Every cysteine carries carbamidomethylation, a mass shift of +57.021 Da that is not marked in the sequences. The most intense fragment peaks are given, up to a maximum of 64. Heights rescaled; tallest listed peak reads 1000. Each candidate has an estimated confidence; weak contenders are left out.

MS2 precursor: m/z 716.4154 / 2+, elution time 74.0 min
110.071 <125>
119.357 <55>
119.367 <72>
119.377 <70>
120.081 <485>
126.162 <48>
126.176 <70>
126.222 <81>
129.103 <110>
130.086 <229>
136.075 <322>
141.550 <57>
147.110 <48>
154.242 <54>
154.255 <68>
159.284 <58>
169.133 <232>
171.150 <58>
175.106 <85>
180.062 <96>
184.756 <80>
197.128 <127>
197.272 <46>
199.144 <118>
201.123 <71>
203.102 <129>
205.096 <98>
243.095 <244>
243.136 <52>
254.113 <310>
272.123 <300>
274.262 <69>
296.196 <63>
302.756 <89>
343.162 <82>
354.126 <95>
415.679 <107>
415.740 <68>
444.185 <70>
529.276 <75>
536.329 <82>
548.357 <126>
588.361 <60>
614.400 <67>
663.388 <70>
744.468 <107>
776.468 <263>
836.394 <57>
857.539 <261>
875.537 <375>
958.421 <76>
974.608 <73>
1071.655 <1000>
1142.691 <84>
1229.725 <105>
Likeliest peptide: TTSAPVVIDFLIR
Reliability: 99%
Lower-ranked matches: nothing close
Chemical formula: C66H110N16O19
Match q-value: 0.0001
Precursor neutral mass: 1430.816 Da
Annotated peaks:
548.36	y4
663.39	y5
776.47	y6
875.54	y7
974.61	y8
1071.66	y9
536.33	y9²⁺
1142.69	y10
1229.73	y11
203.10	b2
857.54	y7-H2O
272.12	b3-H2O
343.16	b4-H2O
175.11	a2
169.13	int. PV-CO
171.15	int. VV-CO
197.13	int. PV
199.14	int. VV
296.20	int. PVV
120.08	imm(F)

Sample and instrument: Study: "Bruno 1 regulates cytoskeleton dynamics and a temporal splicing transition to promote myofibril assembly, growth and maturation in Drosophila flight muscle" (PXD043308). Species sampled: Drosophila melanogaster. Sample conditions: material: flight muscle. Enzyme used for proteolysis: trypsin. Instrument: Q Exactive HF; fragmentation: HCD.